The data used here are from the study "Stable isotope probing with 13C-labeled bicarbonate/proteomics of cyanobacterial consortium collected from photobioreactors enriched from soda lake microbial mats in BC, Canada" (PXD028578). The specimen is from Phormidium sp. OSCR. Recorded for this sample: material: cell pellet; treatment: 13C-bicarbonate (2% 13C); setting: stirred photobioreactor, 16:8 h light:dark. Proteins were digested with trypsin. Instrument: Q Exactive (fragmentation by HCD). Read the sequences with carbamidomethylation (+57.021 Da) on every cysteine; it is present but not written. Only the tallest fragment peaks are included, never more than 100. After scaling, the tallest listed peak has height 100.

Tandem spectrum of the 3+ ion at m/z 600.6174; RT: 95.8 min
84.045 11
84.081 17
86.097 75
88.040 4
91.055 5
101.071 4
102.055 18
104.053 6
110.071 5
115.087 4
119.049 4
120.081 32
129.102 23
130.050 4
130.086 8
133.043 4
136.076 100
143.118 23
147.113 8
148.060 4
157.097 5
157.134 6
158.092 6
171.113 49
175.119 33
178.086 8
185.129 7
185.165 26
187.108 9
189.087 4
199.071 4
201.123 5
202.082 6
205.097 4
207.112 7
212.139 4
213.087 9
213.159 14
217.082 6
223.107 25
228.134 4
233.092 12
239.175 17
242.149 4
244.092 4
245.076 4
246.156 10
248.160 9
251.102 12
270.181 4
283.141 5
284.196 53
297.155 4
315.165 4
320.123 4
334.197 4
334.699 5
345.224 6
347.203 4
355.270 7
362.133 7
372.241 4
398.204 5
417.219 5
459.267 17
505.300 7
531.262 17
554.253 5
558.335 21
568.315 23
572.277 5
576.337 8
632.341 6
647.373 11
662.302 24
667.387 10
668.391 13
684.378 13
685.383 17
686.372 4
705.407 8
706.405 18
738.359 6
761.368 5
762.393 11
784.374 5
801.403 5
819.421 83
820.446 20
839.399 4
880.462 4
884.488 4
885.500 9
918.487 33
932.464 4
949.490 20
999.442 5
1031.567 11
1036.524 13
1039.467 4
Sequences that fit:
1. KQVFEYDEVMNNQR	99%
Formula: C77H118N22O26S
Error: -0.3 ppm
Intensity explained: 24%
Backbone bonds with an ion: 7 of 13
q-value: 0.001
Neutral mass: 1798.830 Da
Order not fixed by the main ion series: K1-E5, D7-E8, N12-Q13
Assigned peaks:
136.076: imm(Y)
175.119: y1
120.081: b2-H2O++
662.302: y5
102.055: imm(E)
84.081: imm(K-NH3)
531.262: y4
84.045: imm(E-H2O)
104.053: imm(M)
158.092: y1-NH3
632.341: b5
417.219: y3
761.368: y6
398.204: b6++
101.071: imm(Q)
1039.467: b8
88.040: imm(D)
Probably mixed in: VALVGDAAGTVTK/2 at m/z 601.34, with y1 147.113, b2 171.113, y2 248.160, b3 284.196, y5 505.300, y6 576.337, y7 647.373, y8 762.393, y9 819.421, y10 918.487, y11 1031.567